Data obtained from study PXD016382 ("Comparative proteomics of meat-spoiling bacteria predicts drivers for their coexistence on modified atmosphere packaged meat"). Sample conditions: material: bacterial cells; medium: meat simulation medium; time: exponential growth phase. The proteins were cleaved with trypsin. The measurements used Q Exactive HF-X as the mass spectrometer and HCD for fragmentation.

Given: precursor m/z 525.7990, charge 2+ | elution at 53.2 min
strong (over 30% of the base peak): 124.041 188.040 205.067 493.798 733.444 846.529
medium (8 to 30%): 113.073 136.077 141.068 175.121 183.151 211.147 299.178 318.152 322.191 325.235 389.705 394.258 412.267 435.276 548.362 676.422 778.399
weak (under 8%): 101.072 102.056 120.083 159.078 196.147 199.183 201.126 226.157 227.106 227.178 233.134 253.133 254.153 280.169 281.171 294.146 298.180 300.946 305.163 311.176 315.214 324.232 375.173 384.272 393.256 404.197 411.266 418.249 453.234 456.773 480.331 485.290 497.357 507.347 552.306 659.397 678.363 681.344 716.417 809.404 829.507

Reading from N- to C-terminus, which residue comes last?
R, that is, arginine.

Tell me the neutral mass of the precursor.
From (m/z − 1.00728) × 2 we get 1049.583 Da.

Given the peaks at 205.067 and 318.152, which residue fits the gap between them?
The separation is 113.085, consistent with leucine or isoleucine (L/I) at residue mass 113.084.

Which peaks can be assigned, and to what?
y1 +R 175.121 | y2 +F 322.191 | y3 +L 435.276 | y4 +L 548.362 | y5 +Q 676.422 | y6 +G 733.444 | y7 +L 846.529 | b2 +GM[+15.9949] 205.067 | b3 +L 318.152 | b4 +G 375.173 | y2-NH3 305.163 | y3-NH3 418.249 | y5-NH3 659.397 | y6-NH3 716.417 | y7-NH3 829.507 | b2-CH4SO 141.068 | b3-CH4SO 254.153 | b4-CH4SO 311.176 | prec-CH4SO^2+ 493.798 | int(LL-CO) 199.183 | int(LL) 227.178 | Imm-Q 101.072 | Imm-F 120.083

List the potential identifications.
GM[+15.9949]LGQLLFR
Chance of being right: 99%